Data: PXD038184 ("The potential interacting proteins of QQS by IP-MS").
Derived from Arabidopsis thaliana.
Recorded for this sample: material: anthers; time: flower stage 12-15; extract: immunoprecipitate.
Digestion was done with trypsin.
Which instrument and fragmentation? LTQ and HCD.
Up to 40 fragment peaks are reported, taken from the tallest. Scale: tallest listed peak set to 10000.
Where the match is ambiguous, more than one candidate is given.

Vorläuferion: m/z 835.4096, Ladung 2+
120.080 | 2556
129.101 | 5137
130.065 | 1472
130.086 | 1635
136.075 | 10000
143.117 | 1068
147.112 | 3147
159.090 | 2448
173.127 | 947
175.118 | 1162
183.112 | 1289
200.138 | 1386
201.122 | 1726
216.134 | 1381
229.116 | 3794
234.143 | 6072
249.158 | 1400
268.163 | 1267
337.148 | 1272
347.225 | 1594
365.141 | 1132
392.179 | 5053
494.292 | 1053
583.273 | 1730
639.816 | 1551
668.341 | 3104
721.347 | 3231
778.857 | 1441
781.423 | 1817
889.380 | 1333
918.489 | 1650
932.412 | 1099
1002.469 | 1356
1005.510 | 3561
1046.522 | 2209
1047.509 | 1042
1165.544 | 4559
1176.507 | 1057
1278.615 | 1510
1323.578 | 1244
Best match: IDYLC[+57.0215]SHLC[+71.0371]FLSK, probability 90%
Modifications: carbamidomethylation on C5 and propionamide on C9
Error: +2.6 ppm
Bond coverage: 12 of 12
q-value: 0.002
Precursor neutral mass: 1668.805 Da
Assignments:
120.08  Imm-F
129.10  y1-H2O
130.09  y1-NH3
136.08  Imm-Y
147.11  y1
201.12  a2
216.13  y2-H2O
229.12  b2
234.14  y2
347.23  y3
392.18  b3
494.29  y4
583.27  y9++
639.82  y10++
668.34  y5
721.35  y11++
778.86  y12++
781.42  y6
889.38  b7
918.49  y7
1002.47  b8
1005.51  y8
1165.54  y9
1176.51  b9
1278.62  y10
1323.58  b10